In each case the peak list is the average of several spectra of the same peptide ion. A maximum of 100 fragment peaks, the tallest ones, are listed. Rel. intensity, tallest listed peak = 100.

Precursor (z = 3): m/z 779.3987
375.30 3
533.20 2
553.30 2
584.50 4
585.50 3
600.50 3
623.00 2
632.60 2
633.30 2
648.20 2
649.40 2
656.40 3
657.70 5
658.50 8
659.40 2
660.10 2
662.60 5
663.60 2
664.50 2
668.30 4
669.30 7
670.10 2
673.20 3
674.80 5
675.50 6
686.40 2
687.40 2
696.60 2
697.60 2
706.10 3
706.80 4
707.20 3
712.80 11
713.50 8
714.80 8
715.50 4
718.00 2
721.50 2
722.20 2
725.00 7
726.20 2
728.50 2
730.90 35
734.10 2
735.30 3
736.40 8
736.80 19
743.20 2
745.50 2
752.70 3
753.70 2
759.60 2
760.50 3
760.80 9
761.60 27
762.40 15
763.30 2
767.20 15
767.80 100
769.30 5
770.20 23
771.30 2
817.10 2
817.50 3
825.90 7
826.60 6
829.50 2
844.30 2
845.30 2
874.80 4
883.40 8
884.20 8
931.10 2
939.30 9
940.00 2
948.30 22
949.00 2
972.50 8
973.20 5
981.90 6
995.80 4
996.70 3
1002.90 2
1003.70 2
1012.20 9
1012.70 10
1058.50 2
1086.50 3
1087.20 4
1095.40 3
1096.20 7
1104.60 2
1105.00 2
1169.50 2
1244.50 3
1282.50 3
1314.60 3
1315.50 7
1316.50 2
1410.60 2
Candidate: EAIKEDNSIHWERPQKPMK
Estimated confidence: 99%
Mods: none
Elemental formula: C102H162N30O31S
From protein: Murinoglobulin-2 (Mug2, Q6IE52)
Order not shown by the fragments: N7-H10, W11-K16, P17-M18
Interpreted peaks: 375.30: y3, 553.30: b5-H2O, 600.50: y9(2+), 668.30: b6-H2O, 712.80: y17(3+), 730.90: b18(3+), 736.80: y18(3+), 825.90: y13(2+), 883.40: y14(2+), 939.30: y15-H2O(2+) or y15-NH3(2+), 948.30: y15(2+), 972.50: b16-H2O(2+) or a9, 1012.20: y16(2+)

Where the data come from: The sample comes from Rattus norvegicus. Fragmentation = CID. Fragment masses are of low resolution, good to about 0.5 m/z.